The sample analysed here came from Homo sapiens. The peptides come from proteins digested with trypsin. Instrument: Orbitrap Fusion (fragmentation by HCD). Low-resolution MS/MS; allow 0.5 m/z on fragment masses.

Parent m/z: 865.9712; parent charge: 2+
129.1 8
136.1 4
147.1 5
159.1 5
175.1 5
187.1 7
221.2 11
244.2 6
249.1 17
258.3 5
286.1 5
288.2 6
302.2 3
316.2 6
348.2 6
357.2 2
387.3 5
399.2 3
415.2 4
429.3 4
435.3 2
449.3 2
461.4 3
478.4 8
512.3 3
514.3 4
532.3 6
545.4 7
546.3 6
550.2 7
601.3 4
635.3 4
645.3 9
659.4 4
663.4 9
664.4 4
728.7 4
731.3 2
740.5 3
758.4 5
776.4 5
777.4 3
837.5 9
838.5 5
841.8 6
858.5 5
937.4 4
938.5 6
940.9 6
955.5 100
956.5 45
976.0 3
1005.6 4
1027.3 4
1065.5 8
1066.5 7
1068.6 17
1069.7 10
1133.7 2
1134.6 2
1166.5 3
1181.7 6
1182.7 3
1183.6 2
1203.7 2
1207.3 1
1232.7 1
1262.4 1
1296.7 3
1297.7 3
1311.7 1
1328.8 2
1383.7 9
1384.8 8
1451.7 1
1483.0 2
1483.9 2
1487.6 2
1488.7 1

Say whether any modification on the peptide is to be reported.
No, none.

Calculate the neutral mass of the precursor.
In daltons, 1729.928, from (m/z − 1.00728) × 2.

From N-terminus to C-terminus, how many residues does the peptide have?
It contains 15 residues.

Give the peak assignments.
y1 +R (175.1) | y2 +L (288.2) | y4 +KE (545.4) | y7 +PTD (858.5) | y8 +P (955.5) | y8^2+ (478.4) | y9 +L (1068.6) | y10 +L (1181.7) | y12 +SD (1383.7) | b2 +TF (249.1) | b3 +V (348.2) | b4 +S (435.3) | b5 +D (550.2) | b6 +L (663.4) | b7 +L (776.4) | y3-18 (399.2) | y8-17 (938.5) | b5-18 (532.3) | b6-18 (645.3) | b7-18 (758.4) | a2 (221.2) | a6 (635.3) | b6 13C (664.4) | b7 13C (777.4) | y8 13C (956.5) | y9 13C (1069.7) | y10 13C (1182.7) | y12 13C (1384.8)

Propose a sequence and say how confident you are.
{"TFVSDLLPPTDKELR": "99%"}

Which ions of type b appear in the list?
b2, b3, b4, b5, b6 and b7.

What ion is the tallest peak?
The peak at m/z 955.5 comes from y8, that is, the last 8 residues (PPTDKELR), charge 1+.